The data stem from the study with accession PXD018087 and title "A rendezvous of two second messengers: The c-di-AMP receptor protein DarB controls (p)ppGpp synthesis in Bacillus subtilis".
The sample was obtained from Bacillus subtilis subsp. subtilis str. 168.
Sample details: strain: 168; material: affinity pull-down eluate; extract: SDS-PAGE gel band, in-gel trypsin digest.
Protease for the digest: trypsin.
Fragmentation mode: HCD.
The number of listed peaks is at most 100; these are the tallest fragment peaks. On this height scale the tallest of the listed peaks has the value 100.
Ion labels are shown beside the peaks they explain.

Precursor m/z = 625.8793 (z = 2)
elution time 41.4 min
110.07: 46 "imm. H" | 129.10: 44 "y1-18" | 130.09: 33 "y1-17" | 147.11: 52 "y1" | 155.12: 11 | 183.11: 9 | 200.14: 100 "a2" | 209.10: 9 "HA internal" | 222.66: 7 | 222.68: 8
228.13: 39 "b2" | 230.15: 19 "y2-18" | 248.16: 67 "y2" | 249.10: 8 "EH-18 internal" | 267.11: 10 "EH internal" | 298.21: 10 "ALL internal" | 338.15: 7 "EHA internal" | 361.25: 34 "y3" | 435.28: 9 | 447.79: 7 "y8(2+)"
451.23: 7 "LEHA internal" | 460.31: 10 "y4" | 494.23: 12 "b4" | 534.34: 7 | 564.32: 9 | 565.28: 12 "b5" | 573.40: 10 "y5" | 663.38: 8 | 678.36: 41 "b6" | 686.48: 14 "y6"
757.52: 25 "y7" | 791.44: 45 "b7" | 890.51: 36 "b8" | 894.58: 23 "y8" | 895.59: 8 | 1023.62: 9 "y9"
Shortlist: {"NLEHALLVLTK": 0.99}
Modified residues: none; Theoretical neutral mass: 1249.7394 Da; Error: +3.7 ppm; Share of listed intensity explained: 91%; Backbone bonds with an ion: 9 of 10; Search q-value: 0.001; Protein: Cyclic di-AMP receptor B (darB, O31698); Protein's organism: Bacillus subtilis; Residues whose order the peaks leave open: N1-L2